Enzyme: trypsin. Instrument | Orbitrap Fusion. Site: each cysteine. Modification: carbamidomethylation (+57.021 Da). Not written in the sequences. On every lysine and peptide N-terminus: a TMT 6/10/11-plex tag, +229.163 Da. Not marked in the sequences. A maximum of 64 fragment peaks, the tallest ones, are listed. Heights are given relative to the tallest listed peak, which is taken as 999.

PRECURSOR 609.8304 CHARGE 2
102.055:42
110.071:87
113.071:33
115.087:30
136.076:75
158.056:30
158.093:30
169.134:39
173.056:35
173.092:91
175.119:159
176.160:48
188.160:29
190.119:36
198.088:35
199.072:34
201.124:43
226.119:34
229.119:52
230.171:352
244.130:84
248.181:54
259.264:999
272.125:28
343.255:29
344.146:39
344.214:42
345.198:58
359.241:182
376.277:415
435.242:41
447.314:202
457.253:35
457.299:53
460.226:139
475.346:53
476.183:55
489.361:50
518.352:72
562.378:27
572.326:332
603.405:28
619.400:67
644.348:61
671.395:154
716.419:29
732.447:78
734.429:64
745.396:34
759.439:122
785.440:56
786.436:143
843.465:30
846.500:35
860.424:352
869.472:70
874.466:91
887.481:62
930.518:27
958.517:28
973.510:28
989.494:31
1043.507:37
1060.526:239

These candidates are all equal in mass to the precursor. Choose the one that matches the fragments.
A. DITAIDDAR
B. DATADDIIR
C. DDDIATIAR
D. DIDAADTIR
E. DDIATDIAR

(E)
The b and y ion matches total 4 for A, 3 for B, 8 for C, 4 for D and 10 for E.

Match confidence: 0.99
Annotated peaks:
y1	175.119
y3	359.241
y7	759.439
y8	874.466
b1	345.198
b2	460.226
b4	644.348
b5	745.396
b6	860.424
b7	973.510
y1-NH3	158.093
whole tag	230.171